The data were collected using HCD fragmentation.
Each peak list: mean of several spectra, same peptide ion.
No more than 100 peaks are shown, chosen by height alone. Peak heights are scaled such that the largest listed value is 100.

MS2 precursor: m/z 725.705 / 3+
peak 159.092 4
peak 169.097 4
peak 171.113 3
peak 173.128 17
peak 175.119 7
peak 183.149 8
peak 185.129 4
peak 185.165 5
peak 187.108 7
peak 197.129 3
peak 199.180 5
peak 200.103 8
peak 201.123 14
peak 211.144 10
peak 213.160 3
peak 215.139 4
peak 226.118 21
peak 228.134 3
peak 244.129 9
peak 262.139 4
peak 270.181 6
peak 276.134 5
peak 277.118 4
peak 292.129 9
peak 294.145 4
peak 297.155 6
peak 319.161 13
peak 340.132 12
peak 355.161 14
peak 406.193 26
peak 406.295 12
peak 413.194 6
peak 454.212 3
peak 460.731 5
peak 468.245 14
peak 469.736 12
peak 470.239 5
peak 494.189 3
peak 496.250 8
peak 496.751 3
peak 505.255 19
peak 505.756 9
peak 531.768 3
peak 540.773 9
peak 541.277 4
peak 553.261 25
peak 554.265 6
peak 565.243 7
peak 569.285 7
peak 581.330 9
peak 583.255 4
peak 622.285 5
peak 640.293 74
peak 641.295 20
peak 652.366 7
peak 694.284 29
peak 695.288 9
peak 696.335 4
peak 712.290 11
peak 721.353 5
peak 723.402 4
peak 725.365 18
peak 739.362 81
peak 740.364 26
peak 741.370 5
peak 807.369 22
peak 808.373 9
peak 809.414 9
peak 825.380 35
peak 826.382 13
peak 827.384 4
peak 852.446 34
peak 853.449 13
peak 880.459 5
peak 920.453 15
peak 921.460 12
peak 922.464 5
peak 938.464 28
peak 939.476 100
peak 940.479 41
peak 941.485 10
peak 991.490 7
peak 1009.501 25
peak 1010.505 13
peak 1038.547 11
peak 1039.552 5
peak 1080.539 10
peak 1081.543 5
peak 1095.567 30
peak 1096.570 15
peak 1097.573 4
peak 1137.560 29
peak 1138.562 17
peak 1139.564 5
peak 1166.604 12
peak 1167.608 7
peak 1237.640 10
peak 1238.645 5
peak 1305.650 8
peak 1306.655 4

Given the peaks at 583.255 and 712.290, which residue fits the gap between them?
The gap is 129.035, which matches glutamate (E), residue mass 129.043.

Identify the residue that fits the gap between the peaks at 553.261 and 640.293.
Measured gap 87.032 versus residue mass 87.032: a match to serine (S).

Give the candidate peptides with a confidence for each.
* EPMPQELIAAGVSLVSFSGDK	0.99

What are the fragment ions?
| m/z | ion |
|---|---|
| 262.139 | y2 |
| 319.161 | y3 |
| 406.193 | y4 |
| 553.261 | y5 |
| 640.293 | y6 |
| 739.362 | y7 |
| 852.446 | y8 |
| 939.476 | y9 |
| 1038.547 | y10 |
| 1095.567 | y11 |
| 1166.604 | y12 |
| 1237.640 | y13 |
| 583.255 | b5 |
| 712.290 | b6 |
| 825.380 | b7 |
| 938.464 | b8 |
| 1009.501 | b9 |
| 1080.539 | b10 |
| 1137.560 | b11 |
| 244.129 | y2-H2O |
| 622.285 | y6-H2O |
| 721.353 | y7-H2O |
| 723.402 | y15-H2O^2 |
| 340.132 | b3-H2O |
| 565.243 | b5-H2O |
| 694.284 | b6-H2O |
| 807.369 | b7-H2O |
| 920.453 | b8-H2O |
| 991.490 | b9-H2O |
| 1305.650 | b13-H2O |
| 169.097 | int VS-H2O |
| 173.128 | int SL-CO |
| 185.129 | int IA |
| 185.165 | int LV-CO |
| 187.108 | int VS |
| 200.103 | int AAG |
| 201.123 | int SL |
| 213.160 | int LV |
| 226.118 | int PQ |
| 228.134 | int AGV |
| 292.129 | int FSG |
| 355.161 | int PQE |
| 454.212 | int PMPQ |
| 468.245 | int PQEL |
| 581.330 | int PQELI |
| 652.366 | int PQELIA |
| 696.335 | int PMPQEL |
| 554.265 | y5 13C |
| 641.295 | y6 13C |
| 695.288 | b6-H2O 13C |
| 740.364 | y7 13C |
| 741.370 | y7 13C2 |
| 808.373 | b7-H2O 13C |
| 826.382 | b7 13C |
| 827.384 | b7 13C2 |
| 853.449 | y8 13C |
| 921.460 | b8-H2O 13C |
| 922.464 | b8-H2O 13C2 |
| 940.479 | y9 13C |
| 941.485 | y9 13C2 |
| 1010.505 | b9 13C |
| 1039.552 | y10 13C |
| 1081.543 | b10 13C |
| 1096.570 | y11 13C |
| 1097.573 | y11 13C2 |
| 1138.562 | b11 13C |
| 1139.564 | b11 13C2 |
| 1167.608 | y12 13C |
| 1238.645 | y13 13C |
| 1306.655 | b13-H2O 13C |

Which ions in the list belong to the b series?
b5, b6, b7, b8, b9, b10 and b11.

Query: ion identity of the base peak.
The peak at m/z 939.476 is y9: the last 9 residues (SLVSFSGDK), charge 1+.

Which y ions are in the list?
y2, y3, y4, y5, y6, y7, y8, y9, y10, y11, y12 and y13.

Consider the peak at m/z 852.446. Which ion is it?
The peak at m/z 852.446 comes from y8, that is, the last 8 residues (LVSFSGDK), charge 1+.